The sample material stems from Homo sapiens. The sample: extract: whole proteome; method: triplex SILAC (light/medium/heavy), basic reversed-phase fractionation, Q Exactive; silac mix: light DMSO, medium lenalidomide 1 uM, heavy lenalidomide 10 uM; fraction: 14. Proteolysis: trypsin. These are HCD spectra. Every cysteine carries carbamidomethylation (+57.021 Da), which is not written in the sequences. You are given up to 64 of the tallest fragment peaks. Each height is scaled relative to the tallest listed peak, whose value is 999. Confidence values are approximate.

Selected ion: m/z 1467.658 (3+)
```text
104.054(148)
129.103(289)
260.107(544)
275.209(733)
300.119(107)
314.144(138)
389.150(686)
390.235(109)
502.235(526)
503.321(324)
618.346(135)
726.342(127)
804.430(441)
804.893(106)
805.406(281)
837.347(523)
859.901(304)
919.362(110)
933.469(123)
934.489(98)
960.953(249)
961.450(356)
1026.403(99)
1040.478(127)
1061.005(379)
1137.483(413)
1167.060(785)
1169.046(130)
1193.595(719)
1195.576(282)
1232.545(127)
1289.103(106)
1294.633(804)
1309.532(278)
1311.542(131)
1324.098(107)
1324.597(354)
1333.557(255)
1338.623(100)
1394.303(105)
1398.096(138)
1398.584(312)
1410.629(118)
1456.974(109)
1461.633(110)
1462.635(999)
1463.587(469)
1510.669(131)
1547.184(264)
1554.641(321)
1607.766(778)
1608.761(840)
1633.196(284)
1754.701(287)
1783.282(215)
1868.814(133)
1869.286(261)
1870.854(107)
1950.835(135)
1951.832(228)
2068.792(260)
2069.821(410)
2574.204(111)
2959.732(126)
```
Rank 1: MQELYGDGKDGDTQTDAGGEPDSLGQQPTDTPYEWDLDKK (0.99)
Mods: none
Elemental formula: C186H278N48O74S
Calculated monoisotopic mass: 4399.9187 Da
From protein: 17S U2 SnRNP complex component HTATSF1 (HTATSF1, O43719)
Taxon: Homo sapiens
Observed mass: 4399.952 Da
Residues the ladder does not order: M1-Q2, G6-D7, G8-D10, G11-D12, T13-D16, A17-E20, P21-D22, S23-L24, G25-Q26, P28-D30, P32-Y33
Labelled peaks:
mz,ion
104.05,Imm-M
129.10,y1-H2O
260.11,b2
275.21,y2
300.12,internal PDS
314.14,internal GQQ
389.15,b3
390.24,y3
502.24,b4
503.32,y4
618.35,y5
804.43,y6
837.35,b7
859.90,y14-NH3 2+
933.47,y7
960.95,y16 2+
961.45,y16 2+ isotope
1026.40,b20-NH3 2+
1061.01,y18 2+
1137.48,b10
1167.06,y20 2+
1193.60,y9
1294.63,y10
1309.53,b12
1324.10,y24 2+
1333.56,b26 2+
1461.63,parent-H2O 3+
1607.77,y13
1608.76,y13 isotope
1754.70,b16
1868.81,y35 2+